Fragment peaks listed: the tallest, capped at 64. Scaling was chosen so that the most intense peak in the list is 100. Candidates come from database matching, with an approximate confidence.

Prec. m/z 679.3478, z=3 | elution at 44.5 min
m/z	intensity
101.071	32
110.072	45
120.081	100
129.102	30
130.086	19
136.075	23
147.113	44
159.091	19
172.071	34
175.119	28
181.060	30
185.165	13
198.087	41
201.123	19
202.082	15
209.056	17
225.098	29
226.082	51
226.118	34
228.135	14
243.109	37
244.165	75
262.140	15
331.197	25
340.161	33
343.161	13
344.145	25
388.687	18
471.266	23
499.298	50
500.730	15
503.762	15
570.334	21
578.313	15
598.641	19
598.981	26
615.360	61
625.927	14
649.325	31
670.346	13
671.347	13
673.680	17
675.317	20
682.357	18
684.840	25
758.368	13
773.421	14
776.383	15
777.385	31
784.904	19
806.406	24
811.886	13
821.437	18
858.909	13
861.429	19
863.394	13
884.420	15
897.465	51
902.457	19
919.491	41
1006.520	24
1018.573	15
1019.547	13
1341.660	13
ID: QNPQNIGEHVLTC[Carbamidomethyl]TLSPK
Match probability: 99%
PTMs: carbamidomethylation on C13
Monoisotopic mass: 2035.0157 Da
Backbone bonds with an ion: 10 of 17
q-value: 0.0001
Precursor neutral mass: 2035.022 Da
Peak identities:
101.071  a1+
110.072  imm H
129.102  y1-H2O+
130.086  y1-NH3+
147.113  y1+
225.098  b2-H2O+
226.082  b2-NH3+
243.109  b2+
244.165  y2+
331.197  y3+
340.161  b3+
500.730  b9-H2O++
578.313  y10++
598.641  y16+++
671.347  y12++
784.904  y14++
806.406  y7+
863.394  b8-H2O+
897.465  y16++
902.457  y8-NH3+
919.491  y8+
Likely co-fragmented peptide: GNFGGSFAGSFGGAGGHAPGVAR (3+), giving b2+ 172.071, y1+ 175.119, y5+ 499.298, y6+ 570.334, y9+ 821.437, y12+ 1006.520

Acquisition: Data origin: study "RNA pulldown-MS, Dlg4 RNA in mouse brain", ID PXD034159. Species: Mus musculus. Sample details: material: brain lysate; extract: RNA pulldown eluate (biotin elution). Peptides were generated by digestion with trypsin. Mass spectrometer: Q Exactive HF.